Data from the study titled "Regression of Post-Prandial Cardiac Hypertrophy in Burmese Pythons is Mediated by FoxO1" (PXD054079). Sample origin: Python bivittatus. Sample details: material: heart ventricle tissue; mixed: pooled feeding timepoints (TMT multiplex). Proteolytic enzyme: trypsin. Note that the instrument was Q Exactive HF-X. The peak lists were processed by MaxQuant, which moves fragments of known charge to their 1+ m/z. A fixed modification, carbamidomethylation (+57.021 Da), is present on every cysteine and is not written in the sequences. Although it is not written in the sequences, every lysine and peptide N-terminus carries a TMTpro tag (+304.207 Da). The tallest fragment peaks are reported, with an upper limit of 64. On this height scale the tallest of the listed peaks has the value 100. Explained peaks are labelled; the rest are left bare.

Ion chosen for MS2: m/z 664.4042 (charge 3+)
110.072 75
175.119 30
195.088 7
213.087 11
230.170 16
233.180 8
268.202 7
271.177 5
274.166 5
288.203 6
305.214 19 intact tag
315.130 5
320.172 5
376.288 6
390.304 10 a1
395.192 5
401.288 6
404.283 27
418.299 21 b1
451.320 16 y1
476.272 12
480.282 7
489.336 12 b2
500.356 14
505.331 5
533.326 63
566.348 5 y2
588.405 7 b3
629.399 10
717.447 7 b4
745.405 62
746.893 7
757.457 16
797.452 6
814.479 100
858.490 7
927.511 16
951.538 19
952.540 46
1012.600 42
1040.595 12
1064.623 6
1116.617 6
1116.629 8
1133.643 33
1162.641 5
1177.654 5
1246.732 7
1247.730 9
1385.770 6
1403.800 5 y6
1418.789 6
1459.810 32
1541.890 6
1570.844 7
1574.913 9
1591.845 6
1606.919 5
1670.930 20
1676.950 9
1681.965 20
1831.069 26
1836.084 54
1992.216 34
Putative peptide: IAVEFEKDK
Posterior probability: 90%
Formula: C73[13C]21H154N14[15N]6O25
Theoretical neutral mass: 1990.1921 Da
Precursor error: -0.6 ppm
Protein: Serine beta-lactamase-like protein LACTB, mitochondrial (LACTB, A0A9F2QW74)
Taxon: Python bivittatus